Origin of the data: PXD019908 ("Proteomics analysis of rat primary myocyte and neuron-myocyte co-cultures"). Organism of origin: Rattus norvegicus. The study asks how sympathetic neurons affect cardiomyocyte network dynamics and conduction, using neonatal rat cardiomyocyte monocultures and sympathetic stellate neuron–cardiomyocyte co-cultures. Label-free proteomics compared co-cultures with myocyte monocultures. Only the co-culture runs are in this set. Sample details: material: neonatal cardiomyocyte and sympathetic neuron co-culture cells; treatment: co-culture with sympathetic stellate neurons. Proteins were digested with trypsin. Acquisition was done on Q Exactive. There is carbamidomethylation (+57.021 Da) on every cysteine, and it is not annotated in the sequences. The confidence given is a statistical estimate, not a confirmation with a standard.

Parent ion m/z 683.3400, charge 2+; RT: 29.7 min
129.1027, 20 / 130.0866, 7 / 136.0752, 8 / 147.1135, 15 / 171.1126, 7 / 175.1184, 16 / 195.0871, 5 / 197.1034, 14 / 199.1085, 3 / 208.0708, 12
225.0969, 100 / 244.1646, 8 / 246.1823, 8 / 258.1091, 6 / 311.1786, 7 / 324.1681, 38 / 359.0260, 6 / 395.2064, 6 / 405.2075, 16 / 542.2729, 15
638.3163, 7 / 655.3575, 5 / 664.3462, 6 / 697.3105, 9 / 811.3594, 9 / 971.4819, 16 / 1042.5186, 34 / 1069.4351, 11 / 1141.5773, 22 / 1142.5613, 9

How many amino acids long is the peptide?
The peptide has 14 residues.

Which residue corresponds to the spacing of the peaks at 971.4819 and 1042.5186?
The step is 71.0367; alanine (A) has residue mass 71.0371 and matches it.

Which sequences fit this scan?
SHVAGQMLHGGGSK (confidence 0.99)

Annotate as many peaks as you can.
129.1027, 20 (y1-H2O) / 130.0866, 7 (y1-NH3) / 136.0752, 8 (unassigned) / 147.1135, 15 (y1) / 171.1126, 7 (int. VA) / 175.1184, 16 (unassigned) / 195.0871, 5 (int. HG) / 197.1034, 14 (a2) / 199.1085, 3 (unassigned) / 208.0708, 12 (unassigned)
225.0969, 100 (b2) / 244.1646, 8 (unassigned) / 246.1823, 8 (unassigned) / 258.1091, 6 (unassigned) / 311.1786, 7 (unassigned) / 324.1681, 38 (b3) / 359.0260, 6 (unassigned) / 395.2064, 6 (b4) / 405.2075, 16 (y5) / 542.2729, 15 (y6)
638.3163, 7 (unassigned) / 655.3575, 5 (y7) / 664.3462, 6 (unassigned) / 697.3105, 9 (unassigned) / 811.3594, 9 (unassigned) / 971.4819, 16 (y10) / 1042.5186, 34 (y11) / 1069.4351, 11 (unassigned) / 1141.5773, 22 (y12) / 1142.5613, 9 (unassigned)

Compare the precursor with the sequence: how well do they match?
The deviation from the calculated m/z of 683.3382 is +2.6 ppm.

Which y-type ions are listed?
y1, y5, y6, y7, y10, y11 and y12.

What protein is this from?
Carnitine O-acetyltransferase (Crat, Q704S8), residues 302 to 315.

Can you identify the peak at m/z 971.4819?
Ion y10 is the peak at m/z 971.4819: the last 10 residues (GQMLHGGGSK), charge 1+.